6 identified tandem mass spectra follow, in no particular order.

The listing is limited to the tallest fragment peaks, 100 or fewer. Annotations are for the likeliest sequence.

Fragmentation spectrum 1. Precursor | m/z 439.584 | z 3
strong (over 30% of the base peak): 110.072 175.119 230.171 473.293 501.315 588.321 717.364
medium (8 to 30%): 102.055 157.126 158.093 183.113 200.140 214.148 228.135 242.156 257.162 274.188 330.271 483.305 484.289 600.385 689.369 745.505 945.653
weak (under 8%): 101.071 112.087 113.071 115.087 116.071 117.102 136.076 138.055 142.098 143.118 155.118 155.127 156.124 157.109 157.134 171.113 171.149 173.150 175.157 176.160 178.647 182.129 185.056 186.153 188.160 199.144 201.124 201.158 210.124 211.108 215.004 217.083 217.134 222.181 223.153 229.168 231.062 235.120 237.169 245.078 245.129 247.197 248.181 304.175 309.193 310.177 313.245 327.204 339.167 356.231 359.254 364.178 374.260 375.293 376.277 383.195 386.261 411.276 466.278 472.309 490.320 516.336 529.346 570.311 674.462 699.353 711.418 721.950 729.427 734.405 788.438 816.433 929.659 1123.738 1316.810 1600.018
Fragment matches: 175.119 is y1 +R, 274.188 is y2 +V, 501.315 is y4 +QV, 600.385 is y5 +V, 729.427 is y6 +E, 473.293 is b2 +K(+229.16)D, 588.321 is b3 +D, 717.364 is b4 +E, 816.433 is b5 +V, 157.109 is y1-18, 158.093 is y1-17, 257.162 is y2-17, 356.231 is y3-17, 483.305 is y4-18, 484.289 is y4-17, 711.418 is y6-18, 570.311 is b3-18, 699.353 is b4-18, 330.271 is a1, 689.369 is a4, 788.438 is a5, 171.149 is int VV-28, 199.144 is int VV, 200.140 is int VQ-28, 217.083 is int DE-28, 228.135 is int VQ, 231.062 is int DD, 245.078 is int DE, 327.204 is int VQV, 101.071 is immonium Q, 102.055 is immonium E, 112.087 is immonium R-17, 230.171 is cleaved tag
Match: K(+229.16)DDEVQVVR
Estimated probability: 0.95
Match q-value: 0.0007

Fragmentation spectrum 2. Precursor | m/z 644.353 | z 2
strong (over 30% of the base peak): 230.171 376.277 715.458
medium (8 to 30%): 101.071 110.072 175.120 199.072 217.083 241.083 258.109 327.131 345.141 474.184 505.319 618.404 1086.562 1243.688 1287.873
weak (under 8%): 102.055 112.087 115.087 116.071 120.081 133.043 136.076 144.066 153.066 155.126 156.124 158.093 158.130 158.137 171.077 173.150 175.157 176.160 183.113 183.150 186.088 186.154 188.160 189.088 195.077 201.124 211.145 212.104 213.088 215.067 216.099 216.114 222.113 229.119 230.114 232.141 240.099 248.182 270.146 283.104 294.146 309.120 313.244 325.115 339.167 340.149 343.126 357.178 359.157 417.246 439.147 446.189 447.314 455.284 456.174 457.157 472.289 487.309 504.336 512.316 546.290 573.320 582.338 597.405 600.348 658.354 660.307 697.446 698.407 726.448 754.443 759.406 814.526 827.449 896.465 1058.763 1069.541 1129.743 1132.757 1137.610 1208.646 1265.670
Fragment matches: 376.277 is y1 +K(+229.16), 505.319 is y2 +E, 618.404 is y3 +L, 715.458 is y4 +P, 814.526 is y5 +V, 472.289 is y6^2+ +E, 217.083 is b2 +DT, 345.141 is b3 +Q, 474.184 is b4 +E, 487.309 is y2-18, 697.446 is y4-18, 199.072 is b2-18, 327.131 is b3-18, 456.174 is b4-18, 457.157 is b4-17, 189.088 is a2, 446.189 is a4, 183.150 is int PL-28, 201.124 is int EV-28, 211.145 is int PL, 212.104 is int TQ-18, 229.119 is int EV, 230.114 is int TQ, 240.099 is int QE-18, 258.109 is int QE, 339.167 is int QEV-18, 357.178 is int QEV, 359.157 is int TQE, 101.071 is immonium Q, 102.055 is immonium E, 230.171 is cleaved tag
Match: DTQEVPLEK(+229.16)
Estimated probability: 0.99
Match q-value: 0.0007

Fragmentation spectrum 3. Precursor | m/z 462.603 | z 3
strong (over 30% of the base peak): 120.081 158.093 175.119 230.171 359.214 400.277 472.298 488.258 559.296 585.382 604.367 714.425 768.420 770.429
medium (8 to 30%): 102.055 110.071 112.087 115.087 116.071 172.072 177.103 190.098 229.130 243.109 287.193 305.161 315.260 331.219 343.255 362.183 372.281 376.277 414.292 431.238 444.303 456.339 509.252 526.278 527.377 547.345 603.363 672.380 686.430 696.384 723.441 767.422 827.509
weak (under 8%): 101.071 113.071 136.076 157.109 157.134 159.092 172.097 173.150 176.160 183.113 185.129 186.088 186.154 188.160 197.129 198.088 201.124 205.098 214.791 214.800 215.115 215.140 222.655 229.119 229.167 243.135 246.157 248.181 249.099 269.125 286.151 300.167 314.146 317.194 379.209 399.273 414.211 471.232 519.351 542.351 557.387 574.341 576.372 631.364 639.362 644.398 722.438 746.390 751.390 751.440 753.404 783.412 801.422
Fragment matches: 175.119 is y1 +R, 246.157 is y2 +A, 317.194 is y3 +A, 431.238 is y4 +N, 488.258 is y5 +G, 559.296 is y6 +A, 672.380 is y7 +L, 801.422 is y8 +E, 359.214 is b1 +(+229.16)-E, 472.298 is b2 +I, 585.382 is b3 +L, 714.425 is b4 +E, 827.509 is b5 +L, 157.109 is y1-18, 158.093 is y1-17, 229.130 is y2-17, 300.167 is y3-17, 414.211 is y4-17, 471.232 is y5-17, 783.412 is y8-18, 331.219 is a1, 444.303 is a2, 557.387 is a3, 686.430 is a4, 243.109 is int AGN, 314.146 is int AGNA, 102.055 is immonium E, 112.087 is immonium R-17, 230.171 is cleaved tag
Match: (+229.16)-EILELAGNAAR
Estimated probability: 0.99
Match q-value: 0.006
Termini: one end was not made by the enzyme

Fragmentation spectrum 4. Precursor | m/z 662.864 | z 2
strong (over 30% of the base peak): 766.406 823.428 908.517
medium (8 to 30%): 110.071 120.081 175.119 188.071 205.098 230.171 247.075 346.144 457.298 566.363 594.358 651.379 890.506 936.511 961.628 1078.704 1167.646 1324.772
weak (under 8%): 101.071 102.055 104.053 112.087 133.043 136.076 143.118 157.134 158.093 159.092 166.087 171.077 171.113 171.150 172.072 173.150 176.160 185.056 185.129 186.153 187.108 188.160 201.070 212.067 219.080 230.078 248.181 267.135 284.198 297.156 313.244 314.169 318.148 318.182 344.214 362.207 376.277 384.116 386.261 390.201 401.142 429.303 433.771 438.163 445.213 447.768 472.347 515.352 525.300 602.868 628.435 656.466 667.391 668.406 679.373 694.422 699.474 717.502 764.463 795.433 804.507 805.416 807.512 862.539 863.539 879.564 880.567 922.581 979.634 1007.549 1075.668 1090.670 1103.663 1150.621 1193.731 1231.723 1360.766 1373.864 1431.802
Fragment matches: 205.098 is y1 +W, 318.182 is y2 +L, 344.214 is b1 +(+229.16)-N, 457.298 is b2 +L, 594.358 is b3 +H, 651.379 is b4 +G, 766.406 is b5 +D, 823.428 is b6 +G, 936.511 is b7 +I, 1007.549 is b8 +A, 805.416 is b6-18, 429.303 is a2, 566.363 is a3, 795.433 is a6, 908.517 is a7, 230.078 is int GDG, 110.071 is immonium H, 159.092 is immonium W, 230.171 is cleaved tag
Match: (+229.16)-NLHGDGIALW
Estimated probability: 0.90
Other possibilities: (+229.16)-NLHGDGLAIW, 0.10
The I/L forms fit the peaks equally well.
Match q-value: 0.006
Termini: one end was not made by the enzyme

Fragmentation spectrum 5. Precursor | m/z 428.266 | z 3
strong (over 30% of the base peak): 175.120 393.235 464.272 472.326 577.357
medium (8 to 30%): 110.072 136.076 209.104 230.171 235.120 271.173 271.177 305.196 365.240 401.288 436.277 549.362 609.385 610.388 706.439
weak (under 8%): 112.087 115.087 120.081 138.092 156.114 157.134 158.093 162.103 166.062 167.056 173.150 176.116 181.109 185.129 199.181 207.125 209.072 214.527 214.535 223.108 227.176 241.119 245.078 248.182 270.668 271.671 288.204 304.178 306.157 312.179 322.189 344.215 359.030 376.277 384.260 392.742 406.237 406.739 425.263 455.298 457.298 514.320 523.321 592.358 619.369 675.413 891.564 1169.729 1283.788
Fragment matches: 175.120 is y1 +R, 288.204 is y2 +L, 401.288 is y3 +I, 472.326 is y4 +A, 609.385 is y5 +H, 305.196 is y5^2+, 706.439 is y6 +P, 393.235 is b1 +(+229.16)-Y, 464.272 is b2 +A, 577.357 is b3 +L, 406.237 is b5^2+ +PH, 158.093 is y1-17, 271.177 is y2-17, 384.260 is y3-17, 455.298 is y4-17, 592.358 is y5-17, 365.240 is a1, 436.277 is a2, 549.362 is a3, 157.134 is int AL-28, 181.109 is int HA-28, 185.129 is int AL, 199.181 is int IL-28, 207.125 is int PH-28, 209.104 is int HA, 227.176 is int IL, 235.120 is int PH, 306.157 is int PHA, 322.189 is int HAI, 110.072 is immonium H, 112.087 is immonium R-17, 136.076 is immonium Y, 230.171 is cleaved tag
Match: (+229.16)-YALPHAILR
Estimated probability: 0.99
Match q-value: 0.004
Termini: one end was not made by the enzyme

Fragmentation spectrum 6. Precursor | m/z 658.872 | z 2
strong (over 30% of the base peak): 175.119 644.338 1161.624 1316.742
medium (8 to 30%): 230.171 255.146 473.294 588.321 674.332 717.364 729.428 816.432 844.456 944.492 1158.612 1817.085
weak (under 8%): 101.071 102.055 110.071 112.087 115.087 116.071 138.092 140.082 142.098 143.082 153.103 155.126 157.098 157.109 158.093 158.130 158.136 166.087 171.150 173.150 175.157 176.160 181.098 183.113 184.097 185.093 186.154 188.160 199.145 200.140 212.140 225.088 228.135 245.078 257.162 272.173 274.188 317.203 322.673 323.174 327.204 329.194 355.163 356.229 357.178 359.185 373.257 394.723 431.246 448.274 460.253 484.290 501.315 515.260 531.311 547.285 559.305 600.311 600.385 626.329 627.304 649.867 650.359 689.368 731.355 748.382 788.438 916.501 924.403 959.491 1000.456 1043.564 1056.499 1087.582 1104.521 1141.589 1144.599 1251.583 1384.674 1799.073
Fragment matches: 175.119 is y1 +R, 274.188 is y2 +V, 373.257 is y3 +V, 501.315 is y4 +Q, 600.385 is y5 +V, 729.428 is y6 +E, 844.456 is y7 +D, 959.491 is y8 +D, 473.294 is b2 +K(+229.16)D, 588.321 is b3 +D, 717.364 is b4 +E, 359.185 is b4^2+, 816.432 is b5 +V, 944.492 is b6 +Q, 1043.564 is b7 +V, 157.109 is y1-18, 158.093 is y1-17, 257.162 is y2-17, 356.229 is y3-17, 484.290 is y4-17, 689.368 is a4, 788.438 is a5, 916.501 is a6, 649.867 is parent-18^2+, 650.359 is parent-17^2+, 1316.742 is parent, 327.204 is int VQV, 357.178 is int EVQ, 101.071 is immonium Q, 102.055 is immonium E, 112.087 is immonium R-17, 230.171 is cleaved tag
Match: K(+229.16)DDEVQVVR
Estimated probability: 0.85
Other possibilities: (+229.16)-KDDEVQVVR, 0.15
The fragments leave the site open.
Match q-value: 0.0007

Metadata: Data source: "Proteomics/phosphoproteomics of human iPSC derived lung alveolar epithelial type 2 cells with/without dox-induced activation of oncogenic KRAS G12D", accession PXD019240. The biological source of the sample is Homo sapiens. Proteins were digested with trypsin. For these measurements the instrument was Q Exactive HF-X. The peak lists were processed by MaxQuant, which moves fragments of known charge to their 1+ m/z.